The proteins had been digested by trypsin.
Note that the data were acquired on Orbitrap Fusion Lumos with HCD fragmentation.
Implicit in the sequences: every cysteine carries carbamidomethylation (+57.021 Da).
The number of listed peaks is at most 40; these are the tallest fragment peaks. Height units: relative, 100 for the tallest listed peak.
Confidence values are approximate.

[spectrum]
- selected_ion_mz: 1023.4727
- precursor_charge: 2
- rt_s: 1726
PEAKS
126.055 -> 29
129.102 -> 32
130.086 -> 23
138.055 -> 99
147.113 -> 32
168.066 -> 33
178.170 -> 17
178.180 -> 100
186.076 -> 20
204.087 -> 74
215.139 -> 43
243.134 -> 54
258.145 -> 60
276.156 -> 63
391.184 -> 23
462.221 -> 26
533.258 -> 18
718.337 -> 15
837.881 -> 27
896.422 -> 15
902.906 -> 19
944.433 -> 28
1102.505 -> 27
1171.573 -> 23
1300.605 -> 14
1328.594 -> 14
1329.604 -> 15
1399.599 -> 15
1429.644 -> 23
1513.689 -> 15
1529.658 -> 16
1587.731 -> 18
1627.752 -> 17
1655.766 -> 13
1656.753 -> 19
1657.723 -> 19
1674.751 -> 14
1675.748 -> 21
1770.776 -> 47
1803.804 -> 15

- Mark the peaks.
  147.11 y1 +K | 276.16 y2 +E | 391.18 y3 +D | 462.22 y4 +A | 533.26 y5 +A | 718.34 y7 +GQ | 944.43 y9 +PE | 1171.57 y11 +AR | 1300.61 y12 +E | 1429.64 y13 +E | 1587.73 y15 +GT | 1674.75 y16 +S | 837.88 y16(2+) | 1803.80 y17 +E | 243.13 b2 +IE | 1102.51 b10 | 1328.59 b12 +PE | 1513.69 b14 +GQ | 1655.77 b16 +AA | 1770.78 b17 +D | 129.10 y1-H2O | 130.09 y1-NH3 | 258.15 y2-H2O | 1656.75 y16-H2O | 1657.72 y16-NH3 | 215.14 a2 | 1627.75 a16 | 1329.60 b12 M+1 | 1675.75 y16 M+1

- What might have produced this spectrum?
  {"IEESGTEEARPEGQAADEK": 0.99}

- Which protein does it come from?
  SWI/SNF complex subunit SMARCC2 (Smarcc2, Q6PDG5, Mus musculus), residues 751 to 769.

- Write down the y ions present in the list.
  y1, y2, y3, y4, y5, y7, y9, y11, y12, y13, y15, y16 and y17.

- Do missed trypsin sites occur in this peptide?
  It has none.